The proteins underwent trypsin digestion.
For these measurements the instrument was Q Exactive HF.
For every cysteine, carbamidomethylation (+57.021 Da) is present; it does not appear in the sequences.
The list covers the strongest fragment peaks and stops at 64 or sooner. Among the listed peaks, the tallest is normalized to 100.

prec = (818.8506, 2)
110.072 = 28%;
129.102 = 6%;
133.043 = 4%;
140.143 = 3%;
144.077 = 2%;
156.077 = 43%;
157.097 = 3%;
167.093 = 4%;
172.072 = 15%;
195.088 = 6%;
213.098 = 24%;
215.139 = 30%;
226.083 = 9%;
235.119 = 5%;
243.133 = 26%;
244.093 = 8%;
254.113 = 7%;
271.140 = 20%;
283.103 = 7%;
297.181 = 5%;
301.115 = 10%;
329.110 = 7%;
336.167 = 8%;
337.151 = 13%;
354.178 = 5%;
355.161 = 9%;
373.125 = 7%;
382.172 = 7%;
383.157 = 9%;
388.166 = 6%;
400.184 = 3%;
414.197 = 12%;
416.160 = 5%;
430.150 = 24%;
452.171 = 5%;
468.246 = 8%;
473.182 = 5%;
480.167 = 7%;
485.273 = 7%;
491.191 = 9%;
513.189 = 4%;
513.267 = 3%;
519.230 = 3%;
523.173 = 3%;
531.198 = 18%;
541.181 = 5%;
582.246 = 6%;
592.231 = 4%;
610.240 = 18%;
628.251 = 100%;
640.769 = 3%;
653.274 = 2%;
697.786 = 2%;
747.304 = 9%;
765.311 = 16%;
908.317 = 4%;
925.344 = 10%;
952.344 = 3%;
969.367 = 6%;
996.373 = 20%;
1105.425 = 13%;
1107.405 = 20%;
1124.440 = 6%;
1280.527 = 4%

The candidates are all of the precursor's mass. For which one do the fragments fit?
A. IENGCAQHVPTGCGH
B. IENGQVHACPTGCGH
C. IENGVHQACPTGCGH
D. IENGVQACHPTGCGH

Candidate D.

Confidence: confident, 99%
Identified fragments: 156.08 -> y1; 213.10 -> y2; 373.13 -> y3; 430.15 -> y4; 531.20 -> y5; 628.25 -> y6; 765.31 -> y7; 383.16 -> y7 2+; 925.34 -> y8; 996.37 -> y9; 1124.44 -> y10; 1280.53 -> y12; 640.77 -> y12 2+; 697.79 -> y13 2+; 243.13 -> b2; 414.20 -> b4; 513.27 -> b5; 195.09 -> y2-H2O; 513.19 -> y5-H2O; 610.24 -> y6-H2O; 747.30 -> y7-H2O; 1107.41 -> y10-NH3; 215.14 -> a2; 485.27 -> a5; 129.10 -> internal GV-CO; 144.08 -> internal NG-CO; 157.10 -> internal GV; 172.07 -> internal NG; 226.08 -> internal EN-H2O; 235.12 -> internal HP; 244.09 -> internal EN; 271.14 -> internal NGV; 283.10 -> internal ENG-H2O; 301.12 -> internal ENG; 336.17 -> internal HPT; 400.18 -> internal ENGV; 416.16 -> internal PTGC; 473.18 -> internal PTGCG; 110.07 -> imm H; 133.04 -> imm C(cam)